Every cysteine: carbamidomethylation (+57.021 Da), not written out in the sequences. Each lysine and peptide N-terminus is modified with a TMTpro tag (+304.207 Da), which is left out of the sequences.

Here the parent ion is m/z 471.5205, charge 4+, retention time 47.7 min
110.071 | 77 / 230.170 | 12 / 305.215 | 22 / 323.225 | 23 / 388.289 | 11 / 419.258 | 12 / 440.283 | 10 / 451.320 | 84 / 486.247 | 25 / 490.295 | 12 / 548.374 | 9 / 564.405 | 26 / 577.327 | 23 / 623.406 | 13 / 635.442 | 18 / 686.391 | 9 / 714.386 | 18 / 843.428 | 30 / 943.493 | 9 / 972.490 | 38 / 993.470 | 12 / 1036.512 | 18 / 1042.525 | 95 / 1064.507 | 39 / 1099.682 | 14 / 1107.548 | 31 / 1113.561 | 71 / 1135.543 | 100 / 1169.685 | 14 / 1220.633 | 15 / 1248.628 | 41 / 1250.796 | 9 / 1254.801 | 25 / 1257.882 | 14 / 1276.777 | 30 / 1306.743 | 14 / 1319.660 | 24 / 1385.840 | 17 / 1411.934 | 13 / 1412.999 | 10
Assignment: NASHEQAAIALK and a sodium ion in place of a proton (+21.982 Da), position not fixed by the fragments [90%]
From protein: Disks large homolog 4 (Dlg4, P31016)
Neutral mass: 1882.053 Da
Assignments:
110.071 | 77 immonium H / 230.170 | 12 none / 305.215 | 22 cleaved tag / 323.225 | 23 none / 388.289 | 11 none / 419.258 | 12 b1 / 440.283 | 10 none / 451.320 | 84 y1 / 486.247 | 25 none / 490.295 | 12 b2 / 548.374 | 9 none / 564.405 | 26 y2 / 577.327 | 23 b3 / 623.406 | 13 none / 635.442 | 18 y3 / 686.391 | 9 a4 / 714.386 | 18 b4 / 843.428 | 30 none / 943.493 | 9 none / 972.490 | 38 none / 993.470 | 12 b6 / 1036.512 | 18 a7 / 1042.525 | 95 none / 1064.507 | 39 b7 / 1099.682 | 14 none / 1107.548 | 31 a8 / 1113.561 | 71 none / 1135.543 | 100 b8 / 1169.685 | 14 y8 / 1220.633 | 15 a9 / 1248.628 | 41 b9 / 1250.796 | 9 none / 1254.801 | 25 none / 1257.882 | 14 none / 1276.777 | 30 none / 1306.743 | 14 y9 / 1319.660 | 24 b10 / 1385.840 | 17 none / 1411.934 | 13 none / 1412.999 | 10 none

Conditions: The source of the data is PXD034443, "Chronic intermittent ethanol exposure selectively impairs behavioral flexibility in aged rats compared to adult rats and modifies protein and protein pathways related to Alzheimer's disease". Sample origin: Rattus norvegicus. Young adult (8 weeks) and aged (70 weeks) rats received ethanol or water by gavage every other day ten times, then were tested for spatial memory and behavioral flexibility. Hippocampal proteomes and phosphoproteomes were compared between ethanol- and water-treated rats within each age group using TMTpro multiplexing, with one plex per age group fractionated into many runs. Sample details: material: hippocampus; time: young adult (8 weeks old at start); tmt mix: ethanol gavage and water gavage rats; fraction: 2. The digestion used trypsin. Tandem mass spectra were obtained on Q Exactive HF.